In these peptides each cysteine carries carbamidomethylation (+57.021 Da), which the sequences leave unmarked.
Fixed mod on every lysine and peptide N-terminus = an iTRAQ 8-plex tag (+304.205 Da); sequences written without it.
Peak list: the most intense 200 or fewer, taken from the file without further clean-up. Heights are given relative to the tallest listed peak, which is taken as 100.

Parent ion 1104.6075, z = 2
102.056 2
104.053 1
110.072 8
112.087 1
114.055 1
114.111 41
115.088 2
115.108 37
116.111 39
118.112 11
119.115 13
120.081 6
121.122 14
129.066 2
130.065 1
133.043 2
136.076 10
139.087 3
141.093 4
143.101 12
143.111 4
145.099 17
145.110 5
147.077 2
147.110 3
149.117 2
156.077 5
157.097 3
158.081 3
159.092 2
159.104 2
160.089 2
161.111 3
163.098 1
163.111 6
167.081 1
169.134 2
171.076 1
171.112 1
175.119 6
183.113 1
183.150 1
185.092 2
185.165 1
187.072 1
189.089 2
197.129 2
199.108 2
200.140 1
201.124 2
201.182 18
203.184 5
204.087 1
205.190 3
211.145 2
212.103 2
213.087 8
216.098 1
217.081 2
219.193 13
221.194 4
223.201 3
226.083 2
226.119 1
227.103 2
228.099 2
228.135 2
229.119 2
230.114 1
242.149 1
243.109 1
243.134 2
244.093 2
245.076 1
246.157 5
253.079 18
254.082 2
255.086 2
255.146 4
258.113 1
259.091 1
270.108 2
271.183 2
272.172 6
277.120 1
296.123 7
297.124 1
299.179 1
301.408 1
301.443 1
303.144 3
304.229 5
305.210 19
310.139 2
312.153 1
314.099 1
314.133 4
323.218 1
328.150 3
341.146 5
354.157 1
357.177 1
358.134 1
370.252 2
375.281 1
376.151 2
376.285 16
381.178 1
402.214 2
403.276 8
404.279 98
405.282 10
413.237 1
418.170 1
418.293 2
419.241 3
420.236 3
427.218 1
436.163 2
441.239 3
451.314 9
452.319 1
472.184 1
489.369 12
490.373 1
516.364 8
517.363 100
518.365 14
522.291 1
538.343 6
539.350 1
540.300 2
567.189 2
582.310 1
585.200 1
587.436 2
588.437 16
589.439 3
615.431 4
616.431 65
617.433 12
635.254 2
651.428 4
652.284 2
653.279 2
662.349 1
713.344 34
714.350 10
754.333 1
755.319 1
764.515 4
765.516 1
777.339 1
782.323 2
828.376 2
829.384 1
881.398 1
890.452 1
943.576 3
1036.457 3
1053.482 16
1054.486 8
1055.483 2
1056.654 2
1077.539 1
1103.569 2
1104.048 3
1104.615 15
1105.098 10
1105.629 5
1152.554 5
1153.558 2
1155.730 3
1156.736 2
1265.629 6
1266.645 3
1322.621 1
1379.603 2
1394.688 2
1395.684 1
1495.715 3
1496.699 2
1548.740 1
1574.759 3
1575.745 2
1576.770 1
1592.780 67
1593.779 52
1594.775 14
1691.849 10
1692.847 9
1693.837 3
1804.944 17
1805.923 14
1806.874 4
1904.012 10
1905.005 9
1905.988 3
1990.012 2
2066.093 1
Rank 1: VLVPTEIVPQDMYFPR, probability 0.99
Modified residues: only the fixed ones; Calculated monoisotopic mass: 2207.1967 Da; Explained intensity: 65%; Bond coverage: 14 of 15; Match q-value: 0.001; Protein: Uncharacterized protein (C7M84_022289, A0A3R7MS62); Location: 106-121; Neutral mass: 2207.200 Da; Order not fixed by the main ion series: P9-Q10
Peak labels: 517.363 = b(2), 404.279 = b(1), 1592.780 = y(13), 616.431 = b(3), 1593.779 = y(13) M+1, 114.111 = tag reporter, 116.111 = tag reporter, 115.108 = tag reporter, 713.344 = y(5), 1804.944 = y(15), 588.437 = a(3), 1053.482 = y(8), 376.285 = a(1), 1594.775 = y(13) M+2, 121.122 = tag reporter, 518.365 = b(2) M+1, 119.115 = tag reporter, 489.369 = a(2), 617.433 = b(3) M+1, 118.112 = tag reporter, 1691.849 = y(14), 136.076 = immonium Y, 714.350 = y(5) M+1, 405.282 = b(1) M+1, 1692.847 = y(14) M+1, 1054.486 = y(8) M+1, 175.119 = y(1), 272.172 = y(2), 1265.629 = y(10), 341.146 = int PQD, 1152.554 = y(9), 255.146 = y(2)-NH3, 1155.730 = b(8), 419.241 = y(3), 1495.715 = y(12), 1036.457 = y(8)-NH3, 328.150 = int PTE, 1693.837 = y(14) M+2, 589.439 = a(3) M+1, 1574.759 = y(13)-H2O, 943.576 = b(6), 1153.558 = y(9) M+1, 244.093 = int QD, 1056.654 = b(7), 828.376 = y(6), 782.323 = int PQDMYF, 540.300 = int PTEIV, 635.254 = int PQDMY, 102.056 = immonium E, 199.108 = int PT, 197.129 = int VP, 310.139 = int PTE-H2O, 1156.736 = b(8) M+1, 1394.688 = y(11), 243.134 = int EI, 169.134 = int VP-CO, 1055.483 = y(8) M+2, 402.214 = y(3)-NH3, 472.184 = int PQDM, 226.119 = int PQ, 582.310 = y(4), 216.098 = int QD-CO, 1395.684 = y(11) M+1, 171.112 = int PT-CO, 490.373 = a(2) M+1, 112.087 = immonium R-NH3, 427.218 = int VPTE, 829.384 = y(6) M+1, 104.053 = immonium M

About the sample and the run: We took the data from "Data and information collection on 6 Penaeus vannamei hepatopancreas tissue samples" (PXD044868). The sample analysed here came from Penaeus vannamei. Sample conditions: material: hepatopancreas; treatment: white spot syndrome virus infection; time: 12 h post infection. For digestion, trypsin was used. Instrument for these spectra: Q Exactive HF.